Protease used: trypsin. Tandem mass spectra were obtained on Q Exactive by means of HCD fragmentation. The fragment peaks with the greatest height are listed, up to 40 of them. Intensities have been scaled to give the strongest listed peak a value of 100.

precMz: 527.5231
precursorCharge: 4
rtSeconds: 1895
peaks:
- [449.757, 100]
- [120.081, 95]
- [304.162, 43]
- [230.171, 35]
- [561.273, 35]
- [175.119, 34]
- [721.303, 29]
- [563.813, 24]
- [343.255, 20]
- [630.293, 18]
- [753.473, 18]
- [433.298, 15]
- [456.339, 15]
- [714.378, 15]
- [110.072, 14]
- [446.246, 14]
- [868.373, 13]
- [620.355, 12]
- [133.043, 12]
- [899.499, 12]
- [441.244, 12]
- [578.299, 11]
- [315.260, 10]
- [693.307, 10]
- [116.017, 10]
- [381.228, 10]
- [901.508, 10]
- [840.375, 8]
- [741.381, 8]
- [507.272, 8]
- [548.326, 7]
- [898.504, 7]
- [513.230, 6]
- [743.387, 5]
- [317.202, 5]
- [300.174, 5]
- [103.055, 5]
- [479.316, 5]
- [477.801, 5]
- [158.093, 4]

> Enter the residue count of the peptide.
Residues: 14.

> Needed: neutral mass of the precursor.
2106.063 Da, which is the difference m/z − 1.00728 multiplied by 4.

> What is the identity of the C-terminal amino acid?
Lysine, symbol K.

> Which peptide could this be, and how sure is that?
[+229.1629]-SEDC[+57.0215]FILDHGRDGK[+229.1629] (very strong)

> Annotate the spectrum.
y6 2+ 449.757; Imm-F 120.081; tag ion 230.171; b3 561.273; b4 721.303; y8 2+ 563.813; y2 433.298; Imm-H 110.072; b2 446.246; b5 868.373; y9 2+ 620.355; Imm-C(cam) 133.043; y6-NH3 2+ 441.244; a4 693.307; y5 2+ 381.228; a5 840.375; y7 2+ 507.272; y3 548.326; y6 898.504; b1 317.202; y6 3+ 300.174